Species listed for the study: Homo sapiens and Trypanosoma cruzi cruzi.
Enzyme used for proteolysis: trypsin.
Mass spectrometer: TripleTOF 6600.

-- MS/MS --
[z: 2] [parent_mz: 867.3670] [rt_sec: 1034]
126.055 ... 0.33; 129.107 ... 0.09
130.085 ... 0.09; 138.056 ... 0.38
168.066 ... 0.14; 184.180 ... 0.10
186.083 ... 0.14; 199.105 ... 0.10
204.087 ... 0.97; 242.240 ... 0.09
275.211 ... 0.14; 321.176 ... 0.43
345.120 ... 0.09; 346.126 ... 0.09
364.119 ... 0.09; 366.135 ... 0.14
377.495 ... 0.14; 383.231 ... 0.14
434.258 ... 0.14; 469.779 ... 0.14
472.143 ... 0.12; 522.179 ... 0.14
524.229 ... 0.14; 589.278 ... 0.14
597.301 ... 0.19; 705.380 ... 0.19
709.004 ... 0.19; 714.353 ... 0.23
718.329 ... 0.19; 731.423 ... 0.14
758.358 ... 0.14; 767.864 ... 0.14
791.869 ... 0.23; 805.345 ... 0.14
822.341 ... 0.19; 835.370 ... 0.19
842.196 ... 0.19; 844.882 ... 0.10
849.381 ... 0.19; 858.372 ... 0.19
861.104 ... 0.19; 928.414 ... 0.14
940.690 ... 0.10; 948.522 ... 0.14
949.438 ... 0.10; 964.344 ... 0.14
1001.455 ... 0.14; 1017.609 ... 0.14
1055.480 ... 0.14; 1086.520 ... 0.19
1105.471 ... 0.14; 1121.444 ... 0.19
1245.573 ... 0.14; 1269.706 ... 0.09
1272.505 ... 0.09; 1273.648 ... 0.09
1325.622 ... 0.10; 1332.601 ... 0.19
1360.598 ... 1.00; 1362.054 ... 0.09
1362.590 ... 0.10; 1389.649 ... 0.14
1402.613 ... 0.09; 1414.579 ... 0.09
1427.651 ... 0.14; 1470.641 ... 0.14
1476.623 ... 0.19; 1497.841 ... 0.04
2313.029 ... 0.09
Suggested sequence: C[+57.0215]PSGSC[+57.0215]VM[+15.9949]NQYLSSK
Posterior probability: 90%
PTMs: carbamidomethylation on C1, carbamidomethylation on C6 and oxidation on M8
Chemical formula: C69H112N20O26S3
Monoisotopic mass: 1732.7219 Da
Intensity explained: 14%
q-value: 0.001
Protein: ADAM DEC1 (ADAMDEC1, O15204)
Protein's organism: Homo sapiens
Order not fixed by the main ion series: C1-P2, C6-Y11, S13-K15
Ions assigned: 130.085: y1-NH3, 321.176: y3, 345.120: b3, 434.258: y4, 835.370: p-CH4SO^2, 858.372: p-H2O^2, 1245.573: y10, 1332.601: y11, 1476.623: y13